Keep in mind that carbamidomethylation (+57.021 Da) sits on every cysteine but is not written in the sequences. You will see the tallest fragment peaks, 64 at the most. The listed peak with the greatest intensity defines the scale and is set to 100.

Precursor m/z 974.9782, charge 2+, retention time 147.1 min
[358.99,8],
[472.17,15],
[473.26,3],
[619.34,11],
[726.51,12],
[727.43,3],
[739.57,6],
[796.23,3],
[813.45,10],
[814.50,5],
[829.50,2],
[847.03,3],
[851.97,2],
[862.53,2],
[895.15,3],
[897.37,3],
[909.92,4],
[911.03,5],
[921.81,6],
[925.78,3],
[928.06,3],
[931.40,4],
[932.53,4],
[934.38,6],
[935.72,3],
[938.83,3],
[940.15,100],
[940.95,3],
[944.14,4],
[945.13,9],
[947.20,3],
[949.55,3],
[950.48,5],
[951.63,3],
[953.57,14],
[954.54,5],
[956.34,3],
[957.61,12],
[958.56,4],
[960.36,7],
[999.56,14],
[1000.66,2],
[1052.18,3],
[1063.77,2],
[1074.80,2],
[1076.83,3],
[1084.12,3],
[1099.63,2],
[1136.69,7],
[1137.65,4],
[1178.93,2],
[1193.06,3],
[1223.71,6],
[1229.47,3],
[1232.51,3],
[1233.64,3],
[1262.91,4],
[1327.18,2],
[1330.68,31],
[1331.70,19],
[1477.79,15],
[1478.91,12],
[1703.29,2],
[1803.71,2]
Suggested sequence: [+43.0058]-SEVIFPYAWSGPYYVK
Conf.: 85%
Other contenders: nothing close
Modified residues: carbamylation on the N-terminus
Share of listed intensity explained: 41%
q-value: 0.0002
Protein match: Cell wall-associated protease (wprA, P54423)
Position in protein: 115-130
Taxon: Bacillus subtilis
Observed mass: 1947.942 Da
Order taken from the database: S1-I4, Y7-A8, G11-K16
Ions assigned:
ion	m/z
b4	472.17
b4 isotope	473.26
b5	619.34
y6	726.51
y6 isotope	727.43
y12++	739.57
y7	813.45
y7 isotope	814.50
b8	950.48
b8 isotope	951.63
y8	999.56
y8 isotope	1000.66
b9	1136.69
b9 isotope	1137.65
b10	1223.71
y10	1233.64
y11	1330.68
y11 isotope	1331.70
y12	1477.79
y12 isotope	1478.91

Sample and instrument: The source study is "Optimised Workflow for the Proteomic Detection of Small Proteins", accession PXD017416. organism=Bacillus subtilis subsp. subtilis str. 168. Conditions of this sample: strain: 168 trp+; material: cells; extract: Lys-C digest; method: LTQ Orbitrap Elite, CID. The peptide ions were fragmented by CID. Expect fragment mass errors of up to 0.5 m/z.